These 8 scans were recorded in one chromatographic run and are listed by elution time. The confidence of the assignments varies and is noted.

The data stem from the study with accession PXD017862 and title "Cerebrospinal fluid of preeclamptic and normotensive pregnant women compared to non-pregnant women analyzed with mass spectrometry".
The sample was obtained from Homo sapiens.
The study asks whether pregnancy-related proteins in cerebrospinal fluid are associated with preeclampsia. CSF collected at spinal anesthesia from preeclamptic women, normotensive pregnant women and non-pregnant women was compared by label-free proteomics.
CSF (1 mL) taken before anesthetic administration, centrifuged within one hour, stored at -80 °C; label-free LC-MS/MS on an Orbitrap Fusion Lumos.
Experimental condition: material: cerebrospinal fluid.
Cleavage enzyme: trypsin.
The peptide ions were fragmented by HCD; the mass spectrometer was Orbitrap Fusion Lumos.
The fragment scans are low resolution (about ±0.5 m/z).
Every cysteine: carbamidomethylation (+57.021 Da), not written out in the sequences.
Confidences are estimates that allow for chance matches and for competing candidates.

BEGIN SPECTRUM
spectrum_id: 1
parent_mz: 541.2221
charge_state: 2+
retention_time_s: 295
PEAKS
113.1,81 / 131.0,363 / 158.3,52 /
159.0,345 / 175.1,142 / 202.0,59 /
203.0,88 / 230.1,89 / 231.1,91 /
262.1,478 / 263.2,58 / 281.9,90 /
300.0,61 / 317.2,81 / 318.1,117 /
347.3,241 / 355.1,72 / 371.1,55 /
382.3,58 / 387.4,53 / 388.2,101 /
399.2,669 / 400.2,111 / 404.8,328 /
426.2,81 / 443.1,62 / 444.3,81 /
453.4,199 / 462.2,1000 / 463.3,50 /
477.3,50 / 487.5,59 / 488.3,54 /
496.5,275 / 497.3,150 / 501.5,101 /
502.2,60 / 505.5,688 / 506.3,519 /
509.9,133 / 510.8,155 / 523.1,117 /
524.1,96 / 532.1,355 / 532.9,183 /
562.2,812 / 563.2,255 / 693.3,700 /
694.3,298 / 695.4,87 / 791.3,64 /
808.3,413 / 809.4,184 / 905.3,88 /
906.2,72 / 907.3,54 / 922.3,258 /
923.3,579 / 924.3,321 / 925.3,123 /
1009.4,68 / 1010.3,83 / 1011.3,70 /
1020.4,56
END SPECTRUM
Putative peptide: ASN[Deamidated]DMYHSR
Match confidence: very likely, 90%
Stretches of unproven order: none
Peak annotations: 131.0 = a2, 159.0 = b2, 175.1 = y1, 262.1 = y2, 281.9 = y4^2+, 347.3 = y5^2+, 371.1 = b4-H2O, 382.3 = y3-NH3, 399.2 = y3, 400.2 = y3 iso1, 404.8 = y6^2+, 462.2 = y7^2+, 502.2 = b5-H2O, 505.5 = y8^2+, 532.1 = p-H2O^2+, 562.2 = y4, 563.2 = y4 iso1, 693.3 = y5, 694.3 = y5 iso1, 791.3 = y6-NH3, 808.3 = y6, 809.4 = y6 iso1, 905.3 = y7-H2O, 907.3 = b8, 923.3 = y7, 924.3 = y7 iso1, 1010.3 = y8

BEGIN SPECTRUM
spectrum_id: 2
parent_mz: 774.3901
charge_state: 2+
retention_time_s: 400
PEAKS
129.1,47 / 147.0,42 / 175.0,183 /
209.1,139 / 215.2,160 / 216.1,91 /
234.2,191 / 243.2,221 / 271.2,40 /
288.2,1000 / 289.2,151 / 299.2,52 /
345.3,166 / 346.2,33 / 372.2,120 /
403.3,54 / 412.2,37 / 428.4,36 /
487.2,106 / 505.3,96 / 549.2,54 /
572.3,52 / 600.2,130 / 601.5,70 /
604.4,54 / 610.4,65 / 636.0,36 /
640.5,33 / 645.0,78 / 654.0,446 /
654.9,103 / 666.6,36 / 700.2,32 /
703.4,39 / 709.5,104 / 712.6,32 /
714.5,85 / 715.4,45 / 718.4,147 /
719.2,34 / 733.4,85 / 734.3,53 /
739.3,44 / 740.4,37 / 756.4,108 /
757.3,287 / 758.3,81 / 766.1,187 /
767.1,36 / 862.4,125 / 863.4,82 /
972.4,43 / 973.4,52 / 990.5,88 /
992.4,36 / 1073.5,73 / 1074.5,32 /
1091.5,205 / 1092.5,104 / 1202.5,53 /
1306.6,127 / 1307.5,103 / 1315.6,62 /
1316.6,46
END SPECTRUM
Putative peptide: PM[Oxidation]TQNEQKEVISK
Match confidence: toss-up, 45%
Also possible: KTSQQEHVYEAAR isolated at M+1, long shot, 10%
Different peptides fit this precursor.
Peak annotations under the best match: 129.1 = y1-H2O, 147.0 = y1, 234.2 = y2, 428.4 = y4-H2O, 487.2 = b8^2+, 700.2 = b6-NH3, 703.4 = y6, 973.4 = b8, 1202.5 = y10

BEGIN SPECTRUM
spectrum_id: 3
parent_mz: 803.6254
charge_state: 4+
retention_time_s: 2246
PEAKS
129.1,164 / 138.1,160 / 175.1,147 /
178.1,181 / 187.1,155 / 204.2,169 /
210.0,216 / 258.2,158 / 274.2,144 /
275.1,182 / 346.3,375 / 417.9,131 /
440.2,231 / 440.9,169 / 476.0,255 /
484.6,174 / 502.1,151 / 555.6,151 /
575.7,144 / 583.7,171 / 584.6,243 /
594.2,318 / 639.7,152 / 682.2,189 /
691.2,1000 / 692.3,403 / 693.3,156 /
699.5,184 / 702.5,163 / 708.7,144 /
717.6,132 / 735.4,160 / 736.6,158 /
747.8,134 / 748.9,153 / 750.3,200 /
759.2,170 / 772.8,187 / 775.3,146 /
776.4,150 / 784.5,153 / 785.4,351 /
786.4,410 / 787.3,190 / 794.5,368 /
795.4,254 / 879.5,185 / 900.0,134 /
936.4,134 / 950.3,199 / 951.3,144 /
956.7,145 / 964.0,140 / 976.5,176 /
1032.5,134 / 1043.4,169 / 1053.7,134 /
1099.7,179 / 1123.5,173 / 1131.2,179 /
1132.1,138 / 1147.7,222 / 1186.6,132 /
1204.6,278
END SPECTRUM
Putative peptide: RHQEAQEACSSQGLILHGSGM[Oxidation]LLPCGSDR isolated at M+1
Match confidence: very likely, 90%
Stretches of unproven order: R1-Q6, L14-M21, C25-D28
Peak annotations: 129.1 = a1, 175.1 = y1, 346.3 = y6^2+, 440.2 = b7^2+, 555.6 = b9^2+, 594.2 = y5, 691.2 = y6, 692.3 = y6 iso1, 735.4 = b13^2+, 750.3 = b6, 900.0 = y17^2+, 950.3 = b8, 951.3 = b8 iso1, 964.0 = y18^2+, 1131.2 = y21^2+, 1147.7 = b21^2+

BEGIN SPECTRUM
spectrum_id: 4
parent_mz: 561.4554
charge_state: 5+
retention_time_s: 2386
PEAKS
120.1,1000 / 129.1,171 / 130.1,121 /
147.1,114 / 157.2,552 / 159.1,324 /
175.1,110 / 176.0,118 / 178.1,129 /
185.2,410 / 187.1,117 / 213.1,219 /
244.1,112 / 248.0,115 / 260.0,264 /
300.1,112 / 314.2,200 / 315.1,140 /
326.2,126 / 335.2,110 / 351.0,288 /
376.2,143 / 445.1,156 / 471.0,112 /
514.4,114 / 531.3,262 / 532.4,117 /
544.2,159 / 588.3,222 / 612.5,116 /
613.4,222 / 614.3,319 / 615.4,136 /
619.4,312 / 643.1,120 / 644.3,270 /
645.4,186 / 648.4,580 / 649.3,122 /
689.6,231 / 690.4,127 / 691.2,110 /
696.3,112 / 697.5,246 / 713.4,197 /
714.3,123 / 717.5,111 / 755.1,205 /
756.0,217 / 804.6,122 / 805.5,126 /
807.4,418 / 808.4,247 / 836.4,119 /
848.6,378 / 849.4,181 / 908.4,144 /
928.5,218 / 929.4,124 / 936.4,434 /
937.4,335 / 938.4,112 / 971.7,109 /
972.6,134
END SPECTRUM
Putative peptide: WQQGNVFSCSVMHEALHNHYTQ[Deamidated]K isolated at M+1
Match confidence: likely, 65%
Also possible: WQQGNVFSCSVMHEALHN[Deamidated]HYTQ[Deamidated]K, long shot, 10%
Peak annotations under the best match: 120.1 = imm F, 129.1 = y1-H2O, 147.1 = y1, 159.1 = imm W, 614.3 = b5, 615.4 = b5 iso1, 619.4 = y15^3+, 648.4 = y16^3+, 696.3 = b6-NH3, 713.4 = b6, 848.6 = y14^2+, 928.5 = y7 or y15^2+

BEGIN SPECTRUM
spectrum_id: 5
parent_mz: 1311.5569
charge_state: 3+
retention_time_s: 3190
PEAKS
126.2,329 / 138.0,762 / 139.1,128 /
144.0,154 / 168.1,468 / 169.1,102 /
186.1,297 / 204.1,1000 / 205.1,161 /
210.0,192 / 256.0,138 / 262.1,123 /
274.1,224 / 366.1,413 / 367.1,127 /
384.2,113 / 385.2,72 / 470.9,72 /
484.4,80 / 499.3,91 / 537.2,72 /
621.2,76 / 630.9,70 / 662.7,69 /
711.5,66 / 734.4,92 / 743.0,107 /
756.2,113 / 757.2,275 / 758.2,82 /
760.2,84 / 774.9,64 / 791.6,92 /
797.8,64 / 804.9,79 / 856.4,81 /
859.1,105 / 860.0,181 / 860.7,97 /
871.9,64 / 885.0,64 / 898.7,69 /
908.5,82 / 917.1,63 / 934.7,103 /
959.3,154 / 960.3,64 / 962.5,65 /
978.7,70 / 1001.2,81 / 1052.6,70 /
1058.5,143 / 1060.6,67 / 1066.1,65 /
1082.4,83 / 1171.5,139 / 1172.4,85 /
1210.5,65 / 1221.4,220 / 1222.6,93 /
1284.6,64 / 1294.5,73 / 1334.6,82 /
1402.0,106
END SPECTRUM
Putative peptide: SMQPGSDQNHFCQPTDVAVDPGTGAIYVSDGYCN[Deamidated]SR isolated at M+1
Match confidence: likely, 80%
Also possible: SMQPGSDQNHFCQ[Deamidated]PTDVAVDPGTGAIYVSDGYCN[Deamidated]SR, long shot, 5%
The extra dalton could be deamidation or an isotope peak.
Peak annotations under the best match: 262.1 = y2, 537.2 = y4, 757.2 = y6, 758.2 = y6 iso1, 917.1 = y17^2+, 959.3 = y8, 960.3 = y8 iso1, 1001.2 = b18^2+, 1058.5 = y9, 1082.4 = b10, 1221.4 = y10, 1334.6 = y11

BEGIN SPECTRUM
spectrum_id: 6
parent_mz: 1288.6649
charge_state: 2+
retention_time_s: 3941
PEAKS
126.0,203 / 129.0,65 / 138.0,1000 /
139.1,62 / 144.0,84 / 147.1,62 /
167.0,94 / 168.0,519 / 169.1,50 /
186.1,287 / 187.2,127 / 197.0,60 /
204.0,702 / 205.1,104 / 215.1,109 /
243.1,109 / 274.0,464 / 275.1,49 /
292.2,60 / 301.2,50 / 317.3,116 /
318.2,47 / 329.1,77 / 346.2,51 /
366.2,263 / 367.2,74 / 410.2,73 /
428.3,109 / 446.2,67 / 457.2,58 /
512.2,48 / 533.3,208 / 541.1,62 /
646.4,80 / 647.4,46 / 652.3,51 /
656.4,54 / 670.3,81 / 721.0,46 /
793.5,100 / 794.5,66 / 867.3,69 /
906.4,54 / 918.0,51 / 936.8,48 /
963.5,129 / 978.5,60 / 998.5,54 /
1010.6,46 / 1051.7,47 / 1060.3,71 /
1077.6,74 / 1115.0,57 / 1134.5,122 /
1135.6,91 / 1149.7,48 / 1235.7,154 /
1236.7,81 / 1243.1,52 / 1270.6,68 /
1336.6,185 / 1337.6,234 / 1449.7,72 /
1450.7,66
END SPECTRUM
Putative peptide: TLNQ[Deamidated]PDSQLQLTTGNGLFLSEGLK isolated at M+1
Match confidence: likely, 65%
Also possible: TLNQPDSQLQ[Deamidated]LTTGNGLFLSEGLK isolated at M+1, long shot, 15%
Peak annotations under the best match: 147.1 = y1, 197.0 = b2-H2O, 215.1 = b2, 243.1 = y2-NH3, 301.2 = a3, 317.3 = y3, 329.1 = b3, 428.3 = y4-H2O, 446.2 = y4, 533.3 = y5, 646.4 = y6, 652.3 = b6-H2O, 670.3 = b6, 793.5 = y7, 794.5 = y7 iso1, 867.3 = b8-H2O, 906.4 = y8, 963.5 = y9, 998.5 = b9, 1077.6 = y10, 1134.5 = y11, 1135.6 = y11 iso1, 1235.7 = y12, 1236.7 = y12 iso1, 1336.6 = y13, 1449.7 = y14, 1450.7 = y14 iso1

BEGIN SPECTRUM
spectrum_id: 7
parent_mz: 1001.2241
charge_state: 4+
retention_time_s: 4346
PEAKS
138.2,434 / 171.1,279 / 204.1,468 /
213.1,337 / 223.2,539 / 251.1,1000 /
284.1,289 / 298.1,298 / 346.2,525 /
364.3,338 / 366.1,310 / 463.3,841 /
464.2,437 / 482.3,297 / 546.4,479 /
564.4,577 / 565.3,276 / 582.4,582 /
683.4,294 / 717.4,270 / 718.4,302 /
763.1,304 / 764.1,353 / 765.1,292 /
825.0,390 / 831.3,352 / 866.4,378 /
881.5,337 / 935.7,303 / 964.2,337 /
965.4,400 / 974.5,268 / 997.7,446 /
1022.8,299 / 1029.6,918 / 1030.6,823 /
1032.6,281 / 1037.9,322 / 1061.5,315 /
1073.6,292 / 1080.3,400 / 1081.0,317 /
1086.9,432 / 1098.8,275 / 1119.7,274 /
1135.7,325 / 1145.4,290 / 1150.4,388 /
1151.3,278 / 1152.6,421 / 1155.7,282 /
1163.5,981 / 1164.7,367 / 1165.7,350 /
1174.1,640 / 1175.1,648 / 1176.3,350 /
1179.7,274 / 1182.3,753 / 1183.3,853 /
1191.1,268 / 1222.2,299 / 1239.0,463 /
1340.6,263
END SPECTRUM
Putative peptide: HLIVTPSGCGEQNMIGM[Oxidation]TPTVIAVHYLDETEQ[Deamidated]WEK isolated at M+1
Match confidence: likely, 70%
Also possible: HLIVTPSGCGEQ[Deamidated]NMIGM[Oxidation]TPTVIAVHYLDETEQWEK isolated at M+1, long shot, 15%
Peak annotations under the best match: 223.2 = a2, 251.1 = b2, 364.3 = b3, 463.3 = b4, 564.4 = b5, 565.3 = b5 iso1, 763.1 = b14^2+, 825.0 = y13^2+, 965.4 = b9, 1022.8 = b10, 1145.4 = y19-H2O^2+ or y19-NH3^2+, 1239.0 = y21^2+

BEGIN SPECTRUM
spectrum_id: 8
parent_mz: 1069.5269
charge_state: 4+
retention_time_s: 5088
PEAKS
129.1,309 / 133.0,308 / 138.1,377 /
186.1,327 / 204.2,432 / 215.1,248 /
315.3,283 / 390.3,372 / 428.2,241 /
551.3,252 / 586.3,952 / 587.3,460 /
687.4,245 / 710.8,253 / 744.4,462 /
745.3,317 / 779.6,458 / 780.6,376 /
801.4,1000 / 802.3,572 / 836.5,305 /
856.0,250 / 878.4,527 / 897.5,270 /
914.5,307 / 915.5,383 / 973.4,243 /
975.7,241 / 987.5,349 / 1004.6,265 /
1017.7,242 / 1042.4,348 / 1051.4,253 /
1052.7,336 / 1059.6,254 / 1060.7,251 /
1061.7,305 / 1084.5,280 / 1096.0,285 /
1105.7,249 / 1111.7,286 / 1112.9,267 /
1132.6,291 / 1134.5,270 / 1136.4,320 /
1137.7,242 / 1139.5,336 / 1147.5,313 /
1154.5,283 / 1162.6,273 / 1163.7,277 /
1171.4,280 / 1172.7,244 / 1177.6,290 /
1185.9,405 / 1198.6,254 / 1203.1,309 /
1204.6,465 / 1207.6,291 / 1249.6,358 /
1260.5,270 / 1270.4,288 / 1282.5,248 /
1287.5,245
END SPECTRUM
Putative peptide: QGQ[Deamidated]IIYNWQGAQSTQDEVAASAILTAQLDEELGGTPVQSR isolated at M+1
Match confidence: likely, 75%
Peak annotations: 186.1 = b2, 315.3 = b3, 390.3 = y3, 428.2 = b4, 586.3 = y5, 587.3 = y5 iso1, 687.4 = y6, 744.4 = y7, 801.4 = y8, 802.3 = y8 iso1, 897.5 = y9-NH3, 914.5 = y9, 1004.6 = b8, 1096.0 = b20^2+, 1132.6 = b9, 1139.5 = b21^2+, 1163.7 = y23^2+, 1260.5 = b11, 1287.5 = y12 or b24^2+